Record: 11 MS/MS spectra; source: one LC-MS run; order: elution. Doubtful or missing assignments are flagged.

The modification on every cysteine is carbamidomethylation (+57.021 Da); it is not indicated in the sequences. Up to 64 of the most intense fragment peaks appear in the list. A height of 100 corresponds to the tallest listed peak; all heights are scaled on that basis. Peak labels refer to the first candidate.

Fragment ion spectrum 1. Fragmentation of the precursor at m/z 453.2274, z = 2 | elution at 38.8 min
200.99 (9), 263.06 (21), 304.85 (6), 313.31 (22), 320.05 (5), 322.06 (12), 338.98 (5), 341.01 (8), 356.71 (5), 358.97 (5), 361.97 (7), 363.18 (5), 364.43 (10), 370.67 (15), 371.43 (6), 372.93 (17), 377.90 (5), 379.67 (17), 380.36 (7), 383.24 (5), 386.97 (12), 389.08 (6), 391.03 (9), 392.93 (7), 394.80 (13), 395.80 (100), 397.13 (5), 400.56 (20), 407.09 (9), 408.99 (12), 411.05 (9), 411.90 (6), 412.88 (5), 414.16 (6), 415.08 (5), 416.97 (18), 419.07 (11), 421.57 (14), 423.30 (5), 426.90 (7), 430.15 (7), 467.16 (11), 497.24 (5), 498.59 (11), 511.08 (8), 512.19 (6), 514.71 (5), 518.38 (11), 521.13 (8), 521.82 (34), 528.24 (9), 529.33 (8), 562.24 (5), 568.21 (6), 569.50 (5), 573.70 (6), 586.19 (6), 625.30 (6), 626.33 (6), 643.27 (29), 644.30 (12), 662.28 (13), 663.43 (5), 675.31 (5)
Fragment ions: 263.06 [y2+] | 320.05 [y3+] | 662.28 [y6+] | 395.80 [y7++] | 586.19 [b5+] | 643.27 [b6+] | 383.24 [b3-NH3+] | 568.21 [b5-H2O+] | 625.30 [b6-H2O+] | 626.33 [b6-NH3+] | 644.30 [b6+ M+1] | 663.43 [y6+ M+1]
Leading candidate: DKREGGPF
Conf.: fairly high, 95%

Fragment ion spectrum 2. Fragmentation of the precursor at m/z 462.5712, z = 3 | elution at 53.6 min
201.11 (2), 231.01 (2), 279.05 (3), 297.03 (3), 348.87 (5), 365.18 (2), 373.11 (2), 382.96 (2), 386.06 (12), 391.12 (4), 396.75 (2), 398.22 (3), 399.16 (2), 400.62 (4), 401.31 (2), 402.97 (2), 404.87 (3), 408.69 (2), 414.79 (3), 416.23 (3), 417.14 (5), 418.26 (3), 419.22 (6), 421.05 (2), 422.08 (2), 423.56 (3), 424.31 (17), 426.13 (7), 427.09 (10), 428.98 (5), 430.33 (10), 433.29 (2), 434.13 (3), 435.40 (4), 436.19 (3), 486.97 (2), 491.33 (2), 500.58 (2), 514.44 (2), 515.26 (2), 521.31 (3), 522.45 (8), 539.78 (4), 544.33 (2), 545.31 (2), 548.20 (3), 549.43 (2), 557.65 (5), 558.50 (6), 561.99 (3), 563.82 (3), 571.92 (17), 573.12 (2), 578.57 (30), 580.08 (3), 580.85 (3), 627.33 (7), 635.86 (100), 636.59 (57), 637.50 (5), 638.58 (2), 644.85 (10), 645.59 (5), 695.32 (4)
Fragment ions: 430.33 [y4+] | 571.92 [b9++] | 424.31 [y10+++ or b10+++] | 635.86 [y10++ or b10++]
Leading candidate: DMFRRSYSVKP
Conf.: fairly high, 90%

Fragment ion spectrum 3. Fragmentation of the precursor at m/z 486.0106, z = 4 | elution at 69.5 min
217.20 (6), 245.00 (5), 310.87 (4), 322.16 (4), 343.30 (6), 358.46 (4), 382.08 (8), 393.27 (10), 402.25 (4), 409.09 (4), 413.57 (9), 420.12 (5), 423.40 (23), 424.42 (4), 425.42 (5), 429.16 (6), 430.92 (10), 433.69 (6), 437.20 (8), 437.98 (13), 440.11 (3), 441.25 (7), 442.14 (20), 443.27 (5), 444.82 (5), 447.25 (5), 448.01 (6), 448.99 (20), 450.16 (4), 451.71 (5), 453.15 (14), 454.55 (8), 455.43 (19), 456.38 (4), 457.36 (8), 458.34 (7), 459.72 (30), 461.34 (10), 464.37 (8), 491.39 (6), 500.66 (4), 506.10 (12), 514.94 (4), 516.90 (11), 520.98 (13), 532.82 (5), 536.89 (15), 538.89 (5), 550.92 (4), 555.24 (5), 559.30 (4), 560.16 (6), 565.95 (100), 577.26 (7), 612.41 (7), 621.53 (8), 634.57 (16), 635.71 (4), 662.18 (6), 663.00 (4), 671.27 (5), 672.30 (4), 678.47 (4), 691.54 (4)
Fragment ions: none
Leading candidate: unknown

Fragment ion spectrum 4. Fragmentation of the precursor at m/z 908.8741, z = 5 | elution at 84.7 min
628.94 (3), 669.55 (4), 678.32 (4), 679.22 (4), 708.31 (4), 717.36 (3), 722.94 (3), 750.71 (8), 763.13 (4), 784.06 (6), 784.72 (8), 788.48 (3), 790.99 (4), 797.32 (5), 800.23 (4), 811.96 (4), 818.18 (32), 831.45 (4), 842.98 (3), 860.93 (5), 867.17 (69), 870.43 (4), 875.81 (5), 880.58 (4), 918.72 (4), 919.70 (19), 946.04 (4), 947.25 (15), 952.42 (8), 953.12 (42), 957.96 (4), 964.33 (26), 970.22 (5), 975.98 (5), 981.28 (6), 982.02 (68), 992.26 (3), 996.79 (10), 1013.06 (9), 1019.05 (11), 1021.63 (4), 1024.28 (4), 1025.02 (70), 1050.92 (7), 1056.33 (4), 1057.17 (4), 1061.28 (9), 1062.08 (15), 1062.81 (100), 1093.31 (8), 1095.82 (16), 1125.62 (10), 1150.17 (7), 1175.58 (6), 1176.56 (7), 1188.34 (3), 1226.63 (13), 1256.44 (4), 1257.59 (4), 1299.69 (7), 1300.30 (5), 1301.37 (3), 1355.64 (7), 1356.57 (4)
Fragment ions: 797.32 [y7+] | 1226.63 [y10+] | 1095.82 [y18++] | 818.18 [y20+++] | 947.25 [y24+++] | 784.72 [b21+++] | 1062.81 [b28+++]
Leading candidate: DDLTQM(ox)AKIISTRRGKSGDNFVYLFELAKCLRHLSPESK
Conf.: fairly high, 90%

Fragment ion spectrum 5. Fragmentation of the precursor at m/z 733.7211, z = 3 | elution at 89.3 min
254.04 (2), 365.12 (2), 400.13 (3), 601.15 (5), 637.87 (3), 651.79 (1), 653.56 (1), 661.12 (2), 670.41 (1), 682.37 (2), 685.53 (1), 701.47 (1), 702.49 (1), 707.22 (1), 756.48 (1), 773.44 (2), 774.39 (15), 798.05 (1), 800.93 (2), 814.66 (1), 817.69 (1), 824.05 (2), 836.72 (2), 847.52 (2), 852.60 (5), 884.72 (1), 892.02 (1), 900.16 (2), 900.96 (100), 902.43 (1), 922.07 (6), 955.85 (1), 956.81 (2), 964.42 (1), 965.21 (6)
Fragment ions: none
Leading candidate: no reliable match

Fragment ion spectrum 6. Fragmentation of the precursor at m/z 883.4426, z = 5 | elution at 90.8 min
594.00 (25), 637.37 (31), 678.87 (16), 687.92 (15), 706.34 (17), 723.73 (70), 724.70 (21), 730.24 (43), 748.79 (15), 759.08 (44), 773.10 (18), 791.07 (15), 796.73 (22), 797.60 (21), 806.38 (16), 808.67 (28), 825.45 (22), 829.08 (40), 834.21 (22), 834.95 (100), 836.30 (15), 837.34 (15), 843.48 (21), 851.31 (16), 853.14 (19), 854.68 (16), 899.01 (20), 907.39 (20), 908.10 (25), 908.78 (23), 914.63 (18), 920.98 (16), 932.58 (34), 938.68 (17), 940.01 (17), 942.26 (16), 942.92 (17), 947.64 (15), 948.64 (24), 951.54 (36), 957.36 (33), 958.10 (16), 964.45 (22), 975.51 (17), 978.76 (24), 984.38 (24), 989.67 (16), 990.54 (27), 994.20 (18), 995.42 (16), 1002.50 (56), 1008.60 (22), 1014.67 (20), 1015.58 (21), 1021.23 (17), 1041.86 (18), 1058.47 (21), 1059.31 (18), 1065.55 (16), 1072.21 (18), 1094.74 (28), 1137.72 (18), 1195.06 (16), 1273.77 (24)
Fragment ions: none
Leading candidate: unidentified

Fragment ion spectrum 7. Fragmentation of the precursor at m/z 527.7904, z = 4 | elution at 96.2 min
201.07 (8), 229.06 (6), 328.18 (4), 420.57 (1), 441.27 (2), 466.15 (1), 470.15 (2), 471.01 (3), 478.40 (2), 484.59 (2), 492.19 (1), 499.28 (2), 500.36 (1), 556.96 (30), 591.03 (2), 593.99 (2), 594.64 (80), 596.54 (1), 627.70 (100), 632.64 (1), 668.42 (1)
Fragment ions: none
Leading candidate: not identified

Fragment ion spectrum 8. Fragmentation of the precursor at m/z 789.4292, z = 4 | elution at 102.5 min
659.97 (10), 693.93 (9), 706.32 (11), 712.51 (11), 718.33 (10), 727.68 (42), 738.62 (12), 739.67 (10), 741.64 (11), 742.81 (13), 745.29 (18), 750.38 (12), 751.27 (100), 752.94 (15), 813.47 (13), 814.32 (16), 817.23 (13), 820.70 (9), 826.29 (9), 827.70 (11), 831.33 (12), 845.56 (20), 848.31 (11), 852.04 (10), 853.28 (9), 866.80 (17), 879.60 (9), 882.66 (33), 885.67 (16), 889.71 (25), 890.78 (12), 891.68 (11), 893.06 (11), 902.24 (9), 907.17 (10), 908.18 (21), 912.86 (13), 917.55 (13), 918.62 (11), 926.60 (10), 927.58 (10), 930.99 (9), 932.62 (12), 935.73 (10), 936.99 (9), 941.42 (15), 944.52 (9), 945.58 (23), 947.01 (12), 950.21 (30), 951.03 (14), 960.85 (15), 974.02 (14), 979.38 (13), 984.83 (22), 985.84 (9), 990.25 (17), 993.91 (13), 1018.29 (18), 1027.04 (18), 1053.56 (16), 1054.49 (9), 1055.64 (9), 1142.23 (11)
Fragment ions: none
Leading candidate: no confident match

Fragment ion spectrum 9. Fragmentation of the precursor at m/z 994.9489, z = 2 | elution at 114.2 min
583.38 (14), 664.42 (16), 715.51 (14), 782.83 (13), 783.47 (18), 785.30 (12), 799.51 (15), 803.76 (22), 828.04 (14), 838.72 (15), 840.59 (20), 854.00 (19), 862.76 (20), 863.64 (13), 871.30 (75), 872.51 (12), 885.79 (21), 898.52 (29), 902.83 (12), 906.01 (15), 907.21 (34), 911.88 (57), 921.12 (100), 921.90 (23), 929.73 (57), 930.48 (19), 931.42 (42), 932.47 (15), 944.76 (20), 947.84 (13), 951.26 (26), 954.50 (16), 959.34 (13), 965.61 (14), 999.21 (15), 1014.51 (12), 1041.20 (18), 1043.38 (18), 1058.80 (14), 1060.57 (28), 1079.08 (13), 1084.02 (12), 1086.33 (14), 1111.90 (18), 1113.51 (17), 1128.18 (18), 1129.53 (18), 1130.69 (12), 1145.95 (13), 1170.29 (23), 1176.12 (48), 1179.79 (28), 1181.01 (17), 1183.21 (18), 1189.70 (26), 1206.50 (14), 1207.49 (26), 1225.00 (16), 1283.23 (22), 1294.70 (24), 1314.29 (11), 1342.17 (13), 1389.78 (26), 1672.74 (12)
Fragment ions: 783.47 [y7+] | 930.48 [y8+] | 715.51 [b6+] | 931.42 [b8+] | 1206.50 [b10+] | 583.38 [b5-H2O+] | 932.47 [b8+ M+1]
Leading candidate: DTPTWNTDQFSSYQSVI
Conf.: low, 40%

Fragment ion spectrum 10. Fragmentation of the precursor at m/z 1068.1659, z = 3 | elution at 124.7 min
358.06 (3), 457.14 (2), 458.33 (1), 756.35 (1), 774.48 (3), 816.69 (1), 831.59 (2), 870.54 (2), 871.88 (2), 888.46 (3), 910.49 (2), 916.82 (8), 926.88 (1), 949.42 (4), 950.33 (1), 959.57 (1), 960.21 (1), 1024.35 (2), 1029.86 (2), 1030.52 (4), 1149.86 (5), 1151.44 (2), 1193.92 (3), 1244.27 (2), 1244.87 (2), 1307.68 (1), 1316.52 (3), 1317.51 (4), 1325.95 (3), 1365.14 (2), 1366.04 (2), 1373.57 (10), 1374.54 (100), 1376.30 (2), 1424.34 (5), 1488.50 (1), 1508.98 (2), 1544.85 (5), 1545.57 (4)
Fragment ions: 1149.86 [y20++] | 1373.57 [y24++] | 949.42 [y25+++] | 358.06 [b3+] | 457.14 [b4+]
Leading candidate: DLEVPYTSPTFQLLHFGEYMERSMGSAP
Conf.: low, 60%

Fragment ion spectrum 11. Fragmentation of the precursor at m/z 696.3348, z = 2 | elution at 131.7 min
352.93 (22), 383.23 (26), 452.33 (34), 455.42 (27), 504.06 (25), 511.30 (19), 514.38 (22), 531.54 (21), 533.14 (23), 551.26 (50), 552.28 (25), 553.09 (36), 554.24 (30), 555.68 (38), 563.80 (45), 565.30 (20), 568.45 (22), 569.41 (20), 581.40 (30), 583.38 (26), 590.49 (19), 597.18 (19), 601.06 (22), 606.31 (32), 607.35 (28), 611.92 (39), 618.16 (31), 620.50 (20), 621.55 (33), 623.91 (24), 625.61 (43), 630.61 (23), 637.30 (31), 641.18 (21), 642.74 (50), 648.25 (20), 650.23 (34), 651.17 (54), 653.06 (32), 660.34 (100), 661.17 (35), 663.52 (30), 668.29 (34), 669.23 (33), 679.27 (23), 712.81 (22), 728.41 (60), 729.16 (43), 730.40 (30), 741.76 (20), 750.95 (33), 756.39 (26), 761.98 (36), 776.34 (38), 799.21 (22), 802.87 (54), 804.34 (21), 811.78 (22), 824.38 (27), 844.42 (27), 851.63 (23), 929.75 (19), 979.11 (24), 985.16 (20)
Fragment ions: none
Leading candidate: no confident match

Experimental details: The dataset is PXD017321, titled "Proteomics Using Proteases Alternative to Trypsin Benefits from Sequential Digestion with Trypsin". Sample origin: Schizosaccharomyces pombe OY26. Cells lysed in RIPA with protease inhibitors, short in-gel run on 4-12% Bis-Tris gel, reduction/alkylation, in-gel digestion (AspN or GluC, 16 h), C18 StageTip desalting; nanoLC C18 110 min gradient, Orbitrap Elite, top-20 CID in ion trap. The sample: strain: oy26; material: whole cell lysate; extract: in-gel digest with AspN. For digestion, Asp-N was used. The spectra come from LTQ Orbitrap Elite, and fragmentation was by CID. Fragment m/z values are accurate only to about 0.5.